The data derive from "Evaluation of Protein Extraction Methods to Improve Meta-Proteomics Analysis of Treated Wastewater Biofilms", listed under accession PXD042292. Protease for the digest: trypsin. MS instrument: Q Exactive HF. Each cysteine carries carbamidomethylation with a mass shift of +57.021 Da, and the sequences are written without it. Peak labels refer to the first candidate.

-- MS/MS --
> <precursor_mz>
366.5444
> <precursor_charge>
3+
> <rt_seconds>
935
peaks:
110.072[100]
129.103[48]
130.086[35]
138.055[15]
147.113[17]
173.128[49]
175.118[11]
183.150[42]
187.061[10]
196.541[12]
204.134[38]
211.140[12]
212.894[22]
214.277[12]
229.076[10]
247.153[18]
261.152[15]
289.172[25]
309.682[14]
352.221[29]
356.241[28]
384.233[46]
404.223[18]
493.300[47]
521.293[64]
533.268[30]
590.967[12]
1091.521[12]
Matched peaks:
110.072  immonium H
129.103  y1-H2O
130.086  y1-NH3
147.113  y1
204.134  y2
261.152  b4 2+
289.172  y5 2+
309.682  b5 2+
356.241  a3
384.233  b3
493.300  a4
521.293  b4
Peptide matches: {"RVQHPLYGK": "98%"}
Mods: none
Molecular formula: C50H80N16O12
Theoretical neutral mass: 1096.6142 Da
Error: -2.5 ppm
Matched intensity: 60%
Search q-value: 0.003
Source protein: Small ribosomal subunit protein uS17 (rpsQ, S7WKN7)
Organism: Acinetobacter junii